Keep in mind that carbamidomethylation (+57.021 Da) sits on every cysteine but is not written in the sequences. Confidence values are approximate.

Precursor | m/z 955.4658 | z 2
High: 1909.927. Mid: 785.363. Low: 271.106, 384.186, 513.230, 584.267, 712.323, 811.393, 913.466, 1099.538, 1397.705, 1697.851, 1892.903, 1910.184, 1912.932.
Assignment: [+27.9949]-NAGIEAQVWKPSFCFK [85%]
Elemental formula: C88H128N22O24S | Monoisotopic mass: 1908.9193 Da | Share of listed intensity explained: 95% | Bonds covered: 8 of 15 | From protein: Synaptopodin (Synpo, Q8CC35) | Order not shown by the fragments: N1-G3, P11-K16
Fragment assignments: [(785.363, "y6"), (913.466, "y7"), (1099.538, "y8"), (1397.705, "y11"), (271.106, "b3"), (384.186, "b4"), (513.230, "b5"), (584.267, "b6"), (712.323, "b7"), (811.393, "b8"), (1909.927, "precursor")]

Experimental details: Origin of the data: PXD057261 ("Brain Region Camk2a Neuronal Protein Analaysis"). This one is from Mus musculus. Recorded for this sample: extract: BONCAT-labelled protein enrichment (DBCO beads). The digesting enzyme was trypsin. Recorded on timsTOF Pro.